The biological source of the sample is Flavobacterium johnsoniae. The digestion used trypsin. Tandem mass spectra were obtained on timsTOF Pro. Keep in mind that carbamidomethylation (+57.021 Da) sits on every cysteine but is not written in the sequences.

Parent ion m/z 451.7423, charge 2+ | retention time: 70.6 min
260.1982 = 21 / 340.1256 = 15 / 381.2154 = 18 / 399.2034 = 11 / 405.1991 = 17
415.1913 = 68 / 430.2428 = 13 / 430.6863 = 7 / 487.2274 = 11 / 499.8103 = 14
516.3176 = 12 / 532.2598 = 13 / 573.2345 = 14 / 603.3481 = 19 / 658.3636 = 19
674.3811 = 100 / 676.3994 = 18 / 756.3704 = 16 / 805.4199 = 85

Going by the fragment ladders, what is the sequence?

Precursor at m/z 451.7423 and 2+, hence neutral mass 901.470 Da.

y ladder as read from the C-terminus, with water plus a proton (19.018) as the base:
y2 260.1982: +241.1804 = a gap (could be K + L/I, in either order)
y4 516.3176: +256.1194 = a mass that would fit Q + Q
y5 603.3481: +87.0305 = S
y6 674.3811: +71.0330 = A
y7 805.4199: +131.0388 = M
Intact peptide (MH+) less the final y ion: 97.06 = P

Reading, N- to C-terminus: PMAS<256.1194><241.1804> (unresolved stretches are given as masses).

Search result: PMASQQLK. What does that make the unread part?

256.1194 = QQ (calculated 256.117)
241.1804 = LK (calculated 241.179)
The whole peptide comes to 901.469 Da, against 901.470 measured.

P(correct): 99%
Annotated peaks: y2 260.20 | internal-ASQQ 415.19 | y4 516.32 | y5 603.35 | y6 674.38 | b7 756.37 | y7 805.42